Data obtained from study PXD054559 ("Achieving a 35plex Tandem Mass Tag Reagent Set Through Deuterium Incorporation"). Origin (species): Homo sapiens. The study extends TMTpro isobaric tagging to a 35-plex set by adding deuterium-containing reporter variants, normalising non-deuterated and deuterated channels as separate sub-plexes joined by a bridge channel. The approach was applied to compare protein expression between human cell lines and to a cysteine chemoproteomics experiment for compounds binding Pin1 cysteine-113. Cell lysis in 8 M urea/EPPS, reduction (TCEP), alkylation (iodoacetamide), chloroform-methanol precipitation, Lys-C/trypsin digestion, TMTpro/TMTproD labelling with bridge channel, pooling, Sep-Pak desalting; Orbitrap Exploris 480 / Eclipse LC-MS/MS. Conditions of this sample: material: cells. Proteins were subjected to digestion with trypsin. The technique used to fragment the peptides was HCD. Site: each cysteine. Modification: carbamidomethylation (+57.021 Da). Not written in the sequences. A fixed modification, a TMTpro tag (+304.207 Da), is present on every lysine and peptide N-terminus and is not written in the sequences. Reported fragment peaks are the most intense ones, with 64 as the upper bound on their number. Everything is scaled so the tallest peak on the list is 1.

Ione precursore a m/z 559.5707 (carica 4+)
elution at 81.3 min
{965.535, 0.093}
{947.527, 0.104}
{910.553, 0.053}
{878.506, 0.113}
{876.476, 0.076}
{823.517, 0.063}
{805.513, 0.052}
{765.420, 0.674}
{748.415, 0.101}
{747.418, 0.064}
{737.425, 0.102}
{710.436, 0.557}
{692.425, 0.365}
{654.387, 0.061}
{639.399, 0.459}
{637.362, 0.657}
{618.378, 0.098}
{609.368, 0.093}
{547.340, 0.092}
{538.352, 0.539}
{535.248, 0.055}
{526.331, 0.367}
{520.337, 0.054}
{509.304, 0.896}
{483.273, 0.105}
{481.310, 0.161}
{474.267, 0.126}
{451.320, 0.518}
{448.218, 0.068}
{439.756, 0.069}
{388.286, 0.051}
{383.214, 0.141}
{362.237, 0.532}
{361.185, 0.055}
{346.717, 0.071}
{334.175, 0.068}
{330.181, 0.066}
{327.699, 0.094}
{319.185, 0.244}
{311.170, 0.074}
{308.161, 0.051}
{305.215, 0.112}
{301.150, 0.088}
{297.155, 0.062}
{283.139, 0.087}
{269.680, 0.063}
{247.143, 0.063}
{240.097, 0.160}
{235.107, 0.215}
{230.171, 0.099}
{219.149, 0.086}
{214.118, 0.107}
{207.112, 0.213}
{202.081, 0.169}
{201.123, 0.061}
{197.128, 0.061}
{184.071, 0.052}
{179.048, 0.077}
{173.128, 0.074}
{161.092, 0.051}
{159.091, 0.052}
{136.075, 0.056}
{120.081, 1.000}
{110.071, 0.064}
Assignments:
ion	m/z
y1	451.320
y2	538.352
y2 2+	269.680
y3	639.399
y4	710.436
y5	823.517
y6	910.553
b1	362.237
b2	509.304
b3	637.362
b4	765.420
b5	878.506
b6	965.535
y2-H2O	520.337
y4-H2O	692.425
y4-H2O 2+	346.717
y5-H2O	805.513
b4-H2O	747.418
b6-H2O	947.527
a2	481.310
a3	609.368
a4	737.425
internal-IS-CO	173.128
internal-NS-H2O	184.071
internal-IS	201.123
internal-NS	202.081
internal-SF-CO	207.112
internal-VN	214.118
internal-FV-CO	219.149
internal-SF	235.107
internal-FV	247.143
internal-VNS-H2O	283.139
internal-VNS	301.150
internal-SFV	334.175
internal-FVN	361.185
internal-SFVN	448.218
Imm-F	120.081
intact tag	305.215
Shortlist: {"GFQQISFVNSIATSK": "99%"}
Mods: only the fixed ones; Elemental formula: C89[13C]14H165N21[15N]4O29; Bond coverage: 12 of 14; Protein: DNA topoisomerase 2-alpha (TOP2A, P11388); Precursor neutral mass: 2234.254 Da